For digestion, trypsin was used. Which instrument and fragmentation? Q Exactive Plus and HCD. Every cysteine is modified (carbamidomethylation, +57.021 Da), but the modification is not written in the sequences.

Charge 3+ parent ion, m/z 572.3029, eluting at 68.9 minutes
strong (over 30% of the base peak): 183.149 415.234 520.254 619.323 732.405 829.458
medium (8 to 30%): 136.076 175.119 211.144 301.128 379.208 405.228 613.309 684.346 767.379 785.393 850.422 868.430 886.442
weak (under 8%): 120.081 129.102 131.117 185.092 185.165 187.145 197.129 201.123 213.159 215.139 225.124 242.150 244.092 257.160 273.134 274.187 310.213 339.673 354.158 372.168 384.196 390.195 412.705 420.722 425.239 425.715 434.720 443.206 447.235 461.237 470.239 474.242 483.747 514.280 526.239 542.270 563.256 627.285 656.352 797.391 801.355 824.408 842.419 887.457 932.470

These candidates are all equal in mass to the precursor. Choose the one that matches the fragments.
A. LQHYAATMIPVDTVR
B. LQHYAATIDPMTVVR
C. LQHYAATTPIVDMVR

The answer is C. Counting the matched b and y ions gives 8 for A, 8 for B and 15 for C.

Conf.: 99%
Fragment ions: y1 175.119, y2 274.187, y3 405.228, y4 520.254, y5 619.323, y6 732.405, y7 829.458, y7²⁺ 415.234, b2 242.150, b3 379.208, b4 542.270, b5 613.309, b6 684.346, b7 785.393, b8 886.442, y2-NH3 257.160, b2-NH3 225.124, b7-H2O 767.379, b7-H2O²⁺ 384.196, b8-H2O 868.430, b8-H2O²⁺ 434.720, a4 514.280, a6 656.352, internal-PI-CO 183.149, internal-IV-CO 185.165, internal-PI 211.144, internal-IV 213.159, internal-HY-CO 273.134, internal-HY 301.128, internal-PIV 310.213, internal-HYA 372.168, internal-PIVD 425.239, internal-HYAA 443.206, imm(Y) 136.076